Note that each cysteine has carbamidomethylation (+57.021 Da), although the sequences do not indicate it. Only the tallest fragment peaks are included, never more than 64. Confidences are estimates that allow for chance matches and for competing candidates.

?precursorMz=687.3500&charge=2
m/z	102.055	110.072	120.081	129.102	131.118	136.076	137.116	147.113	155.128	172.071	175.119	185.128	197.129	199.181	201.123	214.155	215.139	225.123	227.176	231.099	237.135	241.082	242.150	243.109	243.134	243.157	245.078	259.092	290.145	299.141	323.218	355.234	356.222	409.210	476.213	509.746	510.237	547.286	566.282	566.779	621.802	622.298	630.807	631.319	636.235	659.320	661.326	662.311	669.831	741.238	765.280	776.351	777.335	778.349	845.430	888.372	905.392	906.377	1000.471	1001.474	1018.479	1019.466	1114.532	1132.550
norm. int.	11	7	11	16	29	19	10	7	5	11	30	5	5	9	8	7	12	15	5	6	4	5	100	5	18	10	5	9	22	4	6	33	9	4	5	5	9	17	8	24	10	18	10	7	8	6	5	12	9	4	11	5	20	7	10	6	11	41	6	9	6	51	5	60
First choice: LQLLEDDKEN(deam)R [very strong]
PTMs: deamidation on N10 | Molecular formula: C57H96N16O23 | Theoretical neutral mass: 1372.6834 Da | Precursor error: +1.5 ppm | Intensity explained: 63% | Bond coverage: 9 of 10 | From protein: Poly [ADP-ribose] polymerase 1 (PARP1, P09874) | Organism: Homo sapiens | Precursor neutral mass: 1372.685 Da
Fragment ions:
175.119	y1
290.145	y2
547.286	y4
662.311	y5
777.335	y6
906.377	y7
1019.466	y8
510.237	y8²⁺
1132.550	y9
566.779	y9²⁺
630.807	y10²⁺
242.150	b2
355.234	b3
888.372	y7-H2O
1114.532	y9-H2O
621.802	y10-H2O²⁺
622.298	y10-NH3²⁺
225.123	b2-NH3
214.155	a2
199.181	int LL-CO
215.139	int LE-CO
227.176	int LL
243.134	int LE
245.078	int ED
102.055	immonium E

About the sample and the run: The sample comes from Homo sapiens. Sample details: material: formalin-fixed paraffin-embedded tumor tissue; clinical group: diffuse large B-cell lymphoma; mixed: patient tumor and super-SILAC cell line standard; extract: tryptic peptides, strong anion exchange fractionation. The proteins had been digested by trypsin. The method of fragmentation was HCD.